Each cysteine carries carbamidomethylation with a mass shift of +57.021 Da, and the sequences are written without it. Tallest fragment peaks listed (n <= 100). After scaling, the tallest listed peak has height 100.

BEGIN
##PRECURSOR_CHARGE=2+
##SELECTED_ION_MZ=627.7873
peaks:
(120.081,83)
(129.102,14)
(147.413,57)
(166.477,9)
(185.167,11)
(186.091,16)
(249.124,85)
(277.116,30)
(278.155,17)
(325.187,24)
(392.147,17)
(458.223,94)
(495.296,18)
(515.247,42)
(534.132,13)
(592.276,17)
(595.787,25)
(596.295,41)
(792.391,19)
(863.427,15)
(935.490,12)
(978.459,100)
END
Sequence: FEDATVQADMK (99%)
Modifications: none; Elemental formula: C53H83N13O20S; Mass error: +0.2 ppm; Backbone bonds with an ion: 5 of 10; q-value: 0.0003; Precursor neutral mass: 1253.560 Da; Residues whose order the peaks leave open: F1-E2, T5-V6, Q7-D9, M10-K11
Fragment ions: 278.155 [y2]; 592.276 [y5]; 792.391 [y7]; 863.427 [y8]; 978.459 [y9]; 277.116 [b2]; 392.147 [b3]; 129.102 [y1-H2O]; 249.124 [a2]; 120.081 [immonium F]

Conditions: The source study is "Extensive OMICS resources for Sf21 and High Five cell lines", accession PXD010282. The study's record names Spodoptera frugiperda and Trichoplusia ni. Protein digestion was performed with trypsin. The peak lists were processed by MaxQuant, which moves fragments of known charge to their 1+ m/z.